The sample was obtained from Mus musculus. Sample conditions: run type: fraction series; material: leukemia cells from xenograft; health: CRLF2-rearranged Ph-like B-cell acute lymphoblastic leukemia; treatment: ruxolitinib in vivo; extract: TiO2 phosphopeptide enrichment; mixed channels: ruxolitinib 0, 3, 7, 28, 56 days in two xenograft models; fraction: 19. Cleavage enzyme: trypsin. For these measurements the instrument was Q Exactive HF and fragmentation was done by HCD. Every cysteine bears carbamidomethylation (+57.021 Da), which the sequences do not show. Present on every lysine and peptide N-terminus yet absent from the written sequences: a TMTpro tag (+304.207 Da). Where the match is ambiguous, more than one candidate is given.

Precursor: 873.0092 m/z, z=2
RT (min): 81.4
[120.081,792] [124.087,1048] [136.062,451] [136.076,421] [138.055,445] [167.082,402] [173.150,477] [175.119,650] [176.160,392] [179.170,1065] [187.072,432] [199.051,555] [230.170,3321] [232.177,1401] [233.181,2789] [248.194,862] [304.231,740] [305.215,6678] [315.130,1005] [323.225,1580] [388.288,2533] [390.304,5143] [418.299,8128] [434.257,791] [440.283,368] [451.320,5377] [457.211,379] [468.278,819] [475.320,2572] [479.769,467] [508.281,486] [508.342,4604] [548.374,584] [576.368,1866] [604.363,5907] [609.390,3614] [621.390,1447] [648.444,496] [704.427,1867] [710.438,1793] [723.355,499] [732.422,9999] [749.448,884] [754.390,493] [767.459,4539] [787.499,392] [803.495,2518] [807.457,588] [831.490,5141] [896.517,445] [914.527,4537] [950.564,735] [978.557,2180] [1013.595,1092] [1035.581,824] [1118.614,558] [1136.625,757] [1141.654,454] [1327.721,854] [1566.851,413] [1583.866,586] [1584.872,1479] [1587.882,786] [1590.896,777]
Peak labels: [(120.081, "imm F"), (187.072, "GE internal"), (305.215, "tag ion"), (315.130, "GEQ internal"), (390.304, "a1+"), (418.299, "b1+"), (451.320, "y1+"), (475.320, "b2+"), (508.342, "y2+"), (576.368, "a3+"), (604.363, "b3+"), (609.390, "y3+"), (704.427, "a4+"), (710.438, "y4+"), (732.422, "b4+"), (749.448, "y5-H2O+"), (767.459, "y5+"), (803.495, "a5+"), (831.490, "b5+"), (896.517, "y6-H2O+"), (914.527, "y6+"), (950.564, "a6+"), (978.557, "b6+"), (1013.595, "y7+"), (1035.581, "b7+"), (1118.614, "b8-H2O+"), (1136.625, "b8+"), (1141.654, "y8+"), (1327.721, "y10+")]
ID: LGEQVFGTTGK
ID confidence: high
Mods: only the fixed ones
Calculated monoisotopic mass: 1744.0016 Da
Backbone bonds with an ion: 10 of 10
Stretches of unproven order: none